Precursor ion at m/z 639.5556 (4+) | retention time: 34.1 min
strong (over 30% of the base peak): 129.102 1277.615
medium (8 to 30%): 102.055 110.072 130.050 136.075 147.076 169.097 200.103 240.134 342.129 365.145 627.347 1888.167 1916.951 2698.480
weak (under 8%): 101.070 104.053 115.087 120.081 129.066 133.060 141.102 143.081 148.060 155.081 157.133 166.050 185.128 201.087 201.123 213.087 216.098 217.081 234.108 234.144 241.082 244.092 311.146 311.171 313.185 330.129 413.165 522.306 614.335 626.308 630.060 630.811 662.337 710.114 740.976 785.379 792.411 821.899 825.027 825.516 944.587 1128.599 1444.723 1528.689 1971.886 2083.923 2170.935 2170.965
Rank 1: AQIAAENEEDEHSVNYKPPAQKS (prob. 60%); else anything else (prob. 40%)
Peaks accounted for:
| m/z | ion |
|---|---|
| 200.103 | b2+ |
| 627.347 | y6+ |
| 110.072 | imm H |
| 102.055 | imm E |
| 136.075 | imm Y |
| 1971.886 | y17+ |
| 2083.923 | y18-NH3+ |
| 101.070 | imm Q |
| 313.185 | b3+ |
| 234.144 | y2+ |

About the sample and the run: Biological source: Mus musculus. Digestion enzyme: none used. The mass spectrometer was Q Exactive.